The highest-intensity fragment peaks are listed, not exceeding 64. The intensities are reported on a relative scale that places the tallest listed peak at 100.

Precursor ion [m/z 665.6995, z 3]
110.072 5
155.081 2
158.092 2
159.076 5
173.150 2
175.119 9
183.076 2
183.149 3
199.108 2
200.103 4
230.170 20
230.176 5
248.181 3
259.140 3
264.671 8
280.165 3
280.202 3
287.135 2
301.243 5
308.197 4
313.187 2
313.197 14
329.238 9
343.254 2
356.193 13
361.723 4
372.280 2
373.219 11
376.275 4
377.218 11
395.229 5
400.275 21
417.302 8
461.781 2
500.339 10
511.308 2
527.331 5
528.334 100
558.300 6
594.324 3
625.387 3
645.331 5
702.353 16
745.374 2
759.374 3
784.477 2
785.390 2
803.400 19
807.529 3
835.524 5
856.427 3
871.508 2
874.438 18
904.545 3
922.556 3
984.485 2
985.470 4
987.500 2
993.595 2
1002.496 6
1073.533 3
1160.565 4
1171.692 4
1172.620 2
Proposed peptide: [TMT6plex]-VAQPPLSAQATGSGQPTR
Est. probability: 99%
Calculated monoisotopic mass: 1994.0748 Da; Precursor error: +0.9 ppm; Matched intensity: 77%; Cleavages seen: 14 of 17; Protein match: E3 ubiquitin-protein ligase ZNF598 (ZNF598, Q86UK7); Protein positions: 516-533; Species: Homo sapiens; Residues whose order the peaks leave open: P5-L6, G14-Q15, P16-T17
Fragment assignments: y1 175.119 | y3 373.219 | y5 558.300 | y6 645.331 | y7 702.353 | y8 803.400 | y9 874.438 | y10 1002.496 | y11 1073.533 | y12 1160.565 | b1 329.238 | b2 400.275 | b3 528.334 | b4 625.387 | b6 835.524 | b7 922.556 | b8 993.595 | y1-NH3 158.092 | y2-NH3 259.140 | y3-NH3 356.193 | y8-H2O 785.390 | y9-H2O 856.427 | y10-H2O 984.485 | y10-NH3 985.470 | b3-NH3 511.308 | b7-H2O 904.545 | a1 301.243 | a2 372.280 | a3 500.339 | a6 807.529 | int SA 159.076 | int PT 199.108 | int AQ 200.103 | int SAQ 287.135 | int PPL 308.197 | int PPLS 395.229 | int PPLSAQ 594.324 | tag ion 230.170

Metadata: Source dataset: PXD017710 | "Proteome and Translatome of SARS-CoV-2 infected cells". The sample was taken from Homo sapiens. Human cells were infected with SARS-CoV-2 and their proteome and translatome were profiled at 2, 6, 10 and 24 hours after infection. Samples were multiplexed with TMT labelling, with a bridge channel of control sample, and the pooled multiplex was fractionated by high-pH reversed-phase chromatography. Conditions of this sample: run type: fraction series; material: cells; fraction: 5. The proteins had been digested by trypsin. The mass spectrometer used was Q Exactive HF, with HCD as the fragmentation method.